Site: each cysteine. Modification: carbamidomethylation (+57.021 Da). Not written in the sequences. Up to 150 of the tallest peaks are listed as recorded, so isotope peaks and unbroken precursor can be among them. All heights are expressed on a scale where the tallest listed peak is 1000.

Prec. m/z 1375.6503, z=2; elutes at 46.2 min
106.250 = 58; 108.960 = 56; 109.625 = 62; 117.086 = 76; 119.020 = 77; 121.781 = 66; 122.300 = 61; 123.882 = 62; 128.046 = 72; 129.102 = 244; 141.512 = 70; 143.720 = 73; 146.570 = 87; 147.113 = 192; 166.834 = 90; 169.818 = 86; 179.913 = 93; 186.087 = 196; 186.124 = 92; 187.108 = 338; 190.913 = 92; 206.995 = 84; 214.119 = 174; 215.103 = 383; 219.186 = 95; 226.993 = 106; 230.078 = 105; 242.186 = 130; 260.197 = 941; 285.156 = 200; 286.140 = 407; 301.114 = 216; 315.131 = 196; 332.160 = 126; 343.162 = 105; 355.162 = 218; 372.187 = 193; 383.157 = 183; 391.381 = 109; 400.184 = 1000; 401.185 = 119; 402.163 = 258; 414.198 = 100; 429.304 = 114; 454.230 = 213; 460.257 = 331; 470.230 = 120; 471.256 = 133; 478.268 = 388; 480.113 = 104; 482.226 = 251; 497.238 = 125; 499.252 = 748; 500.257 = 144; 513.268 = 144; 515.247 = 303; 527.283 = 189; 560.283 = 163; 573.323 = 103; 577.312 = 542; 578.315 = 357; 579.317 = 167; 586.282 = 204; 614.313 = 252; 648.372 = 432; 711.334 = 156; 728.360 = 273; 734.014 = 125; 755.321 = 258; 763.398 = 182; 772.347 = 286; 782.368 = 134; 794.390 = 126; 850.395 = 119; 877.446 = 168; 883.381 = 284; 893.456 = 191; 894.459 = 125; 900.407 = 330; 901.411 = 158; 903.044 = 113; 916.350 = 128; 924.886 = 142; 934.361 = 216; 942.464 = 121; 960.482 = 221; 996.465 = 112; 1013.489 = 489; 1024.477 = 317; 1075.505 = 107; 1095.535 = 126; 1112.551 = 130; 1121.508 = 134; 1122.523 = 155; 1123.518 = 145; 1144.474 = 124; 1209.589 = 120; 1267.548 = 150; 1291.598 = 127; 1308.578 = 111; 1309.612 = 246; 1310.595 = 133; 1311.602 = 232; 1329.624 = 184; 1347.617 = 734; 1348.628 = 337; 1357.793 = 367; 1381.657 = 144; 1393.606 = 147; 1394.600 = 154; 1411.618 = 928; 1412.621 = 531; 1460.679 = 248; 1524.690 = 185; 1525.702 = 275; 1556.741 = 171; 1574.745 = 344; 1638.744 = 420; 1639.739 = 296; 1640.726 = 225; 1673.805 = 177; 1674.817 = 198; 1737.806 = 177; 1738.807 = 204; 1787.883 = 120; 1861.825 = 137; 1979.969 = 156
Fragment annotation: 129.102 (y1-H2O); 147.113 (y1); 186.087 (internal AN); 186.124 (internal NV-CO); 187.108 (a2); 214.119 (internal NV); 215.103 (b2); 230.078 (internal ND); 242.186 (y2-H2O); 260.197 (y2); 285.156 (internal VAN); 286.140 (b3); 301.114 (internal NDA); 315.131 (internal GEQ); 332.160 (internal W(+31.99)L); 372.187 (a4); 383.157 (b4-NH3); 400.184 (b4); 401.185 (b4 13C); 402.163 (internal SGEQ); 460.257 (y3-H2O); 471.256 (a5); 478.268 (y3); 482.226 (b5-NH3); 499.252 (b5); 500.257 (b5 13C); 586.282 (b6); 648.372 (y5); 755.321 (b8-NH3); 763.398 (y6); 772.347 (b8); 877.446 (y7); 883.381 (b9-NH3); 900.407 (b9); 901.411 (b9 13C); 960.482 (y8-CH4SO); 996.465 (b10-NH3); 1013.489 (b10); 1024.477 (y8); 1075.505 (y9-CH4SO); 1095.535 (b11-NH3); 1112.551 (b11); 1347.617 (y12-CH4SO); 1348.628 (y12-CH4SO 13C); 1393.606 (y12-H2O); 1394.600 (y12-NH3); 1411.618 (y12); 1412.621 (y12 13C); 1524.690 (y13); 1525.702 (y13 13C); 1574.745 (y14-CH4SO); 1638.744 (y14); 1639.739 (y14 13C); 1673.805 (y15-CH4SO); 1674.817 (y15-CH4SO 13C); 1737.806 (y15); 1738.807 (y15 13C)
Matches:
#1 DVANVSGEQIVNIGSQDM(+15.99)NDAVW(+31.99)LK | 90%
Elemental formula: C115H184N32O44S; Calculated mass: 2749.2865 Da; Explained intensity: 62%; Bonds covered: 18 of 24; Neutral mass: 2749.286 Da; Order not fixed by the main ion series: D1-V2, G7-E8, G14-D17, A21-V22

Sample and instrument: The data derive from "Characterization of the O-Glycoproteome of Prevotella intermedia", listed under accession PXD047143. Sample species: Prevotella intermedia ATCC 25611 = DSM 20706. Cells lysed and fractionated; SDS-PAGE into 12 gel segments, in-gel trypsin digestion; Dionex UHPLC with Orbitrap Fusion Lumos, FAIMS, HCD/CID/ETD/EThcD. Experimental condition: strain: ATCC 25611. The peptides result from digestion with trypsin. Instrument: Orbitrap Fusion Lumos.